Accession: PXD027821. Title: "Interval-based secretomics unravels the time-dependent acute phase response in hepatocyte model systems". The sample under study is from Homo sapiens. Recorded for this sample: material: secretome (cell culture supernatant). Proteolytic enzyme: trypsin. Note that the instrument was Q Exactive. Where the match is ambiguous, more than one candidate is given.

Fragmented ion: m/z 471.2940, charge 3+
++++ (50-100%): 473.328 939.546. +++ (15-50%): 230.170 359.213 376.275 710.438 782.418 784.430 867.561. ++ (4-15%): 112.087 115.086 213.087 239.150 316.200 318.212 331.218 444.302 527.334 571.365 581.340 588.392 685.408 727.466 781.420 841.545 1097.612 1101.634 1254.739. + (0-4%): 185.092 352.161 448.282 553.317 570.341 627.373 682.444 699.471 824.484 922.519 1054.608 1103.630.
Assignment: (+229.16)-EIVRPDPK(+229.16)
Est. probability: 0.99
Mods: a TMT 6/10/11-plex tag on the N-terminus and a TMT 6/10/11-plex tag on K8; Mass error: +0.1 ppm; Share of listed intensity explained: 70%; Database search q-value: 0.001; Protein: Periplakin (PPL, O60437); Species: Homo sapiens; Neutral mass: 1410.860 Da; Stretches of unproven order: I2-V3, P5-D6
Identified fragments: y2 = 473.328; b6 = 939.546; whole tag = 230.170; b1 = 359.213; y1 = 376.275; b4-NH3 = 710.438; b3 = 571.365; b4 = 727.466; a2 = 444.302; PD internal = 213.087; y4 = 685.408; R-NH3 immonium = 112.087; a1 = 331.218; y7 2+ = 527.334; a4 = 699.471; y5-NH3 = 824.484; PD-CO internal = 185.092; b6-NH3 = 922.519; y3-H2O = 570.341